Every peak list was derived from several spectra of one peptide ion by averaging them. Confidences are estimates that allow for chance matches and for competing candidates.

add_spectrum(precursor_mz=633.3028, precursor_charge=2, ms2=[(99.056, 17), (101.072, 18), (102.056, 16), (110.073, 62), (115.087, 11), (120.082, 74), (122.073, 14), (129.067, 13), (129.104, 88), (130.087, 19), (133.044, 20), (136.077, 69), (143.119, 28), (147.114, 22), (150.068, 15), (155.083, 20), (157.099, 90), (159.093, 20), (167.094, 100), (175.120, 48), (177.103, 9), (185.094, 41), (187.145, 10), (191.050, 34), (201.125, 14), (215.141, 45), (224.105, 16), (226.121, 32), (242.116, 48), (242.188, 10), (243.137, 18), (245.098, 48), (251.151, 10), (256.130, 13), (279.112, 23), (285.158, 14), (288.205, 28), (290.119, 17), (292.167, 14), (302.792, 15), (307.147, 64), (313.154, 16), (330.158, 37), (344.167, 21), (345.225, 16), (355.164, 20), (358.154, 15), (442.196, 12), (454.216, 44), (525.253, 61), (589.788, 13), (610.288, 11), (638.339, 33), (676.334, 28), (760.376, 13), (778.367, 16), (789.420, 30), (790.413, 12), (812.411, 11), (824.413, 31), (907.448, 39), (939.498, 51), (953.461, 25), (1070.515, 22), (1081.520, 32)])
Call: SPGAEWIAFC[Carbamidomethyl]K
Certainty: 0.99
Modified residues: carbamidomethylation on C10
Chemical formula: C58H84N14O16S
Share of listed intensity explained: 46%
Source protein: Uncharacterized HTH-type transcriptional regulator YdjF (ydjF, P77721)
Protein's organism: Escherichia coli
Interpreted peaks:
- 102.06: imm(E)
- 120.08: imm(F)
- 129.10: y1-18
- 130.09: y1-17
- 133.04: imm(C(cam))
- 147.11: y1
- 157.10: a2
- 159.09: imm(W)
- 185.09: b2
- 224.11: b3-18
- 226.12: int. PGA
- 242.12: b3
- 285.16: a4
- 290.12: y2-17
- 307.15: y2
- 313.15: b4
- 355.16: int. PGAE
- 442.20: b5
- 454.22: y3
- 525.25: y4
- 589.79: y10^2+
- 638.34: y5
- 824.41: y6
- 953.46: y7
- 1081.52: y9

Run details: The sample analysed here came from Escherichia coli. Peptide fragmentation: HCD.